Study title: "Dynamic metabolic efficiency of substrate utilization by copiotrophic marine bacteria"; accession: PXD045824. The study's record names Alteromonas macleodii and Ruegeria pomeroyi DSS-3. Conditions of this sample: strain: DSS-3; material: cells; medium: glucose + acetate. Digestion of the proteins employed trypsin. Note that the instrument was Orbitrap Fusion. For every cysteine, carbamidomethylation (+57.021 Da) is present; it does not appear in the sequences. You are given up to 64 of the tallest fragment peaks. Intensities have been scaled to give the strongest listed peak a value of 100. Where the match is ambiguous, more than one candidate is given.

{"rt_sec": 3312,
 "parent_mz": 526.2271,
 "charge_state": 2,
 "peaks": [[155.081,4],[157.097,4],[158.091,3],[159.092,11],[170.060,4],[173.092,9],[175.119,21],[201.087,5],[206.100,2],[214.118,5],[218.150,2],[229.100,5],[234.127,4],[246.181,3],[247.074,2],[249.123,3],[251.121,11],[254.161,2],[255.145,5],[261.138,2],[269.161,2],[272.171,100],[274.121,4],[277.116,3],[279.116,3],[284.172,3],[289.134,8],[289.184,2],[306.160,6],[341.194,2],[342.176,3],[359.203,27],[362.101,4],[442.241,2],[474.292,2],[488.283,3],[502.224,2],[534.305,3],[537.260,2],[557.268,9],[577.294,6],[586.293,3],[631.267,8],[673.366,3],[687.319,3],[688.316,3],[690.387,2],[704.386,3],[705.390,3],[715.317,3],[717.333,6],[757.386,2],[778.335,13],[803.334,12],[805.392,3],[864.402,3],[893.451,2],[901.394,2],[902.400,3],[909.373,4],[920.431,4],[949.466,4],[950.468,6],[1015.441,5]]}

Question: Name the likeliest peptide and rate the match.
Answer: AAMFEDDPR, probability 0.99

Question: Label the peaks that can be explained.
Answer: y1-NH3 (158.09), y1 (175.12), y2-H2O (254.16), y2-NH3 (255.15), y2 (272.17), b3 (274.12), y4 (502.22), y5 (631.27), y6 (778.34), y7 (909.37)
Likely interfering peptide: VGGMTEVEVK (2+), giving b2 (157.10), b3 (214.12), y2 (246.18), y4 (474.29), y6 (704.39), y9 (949.47)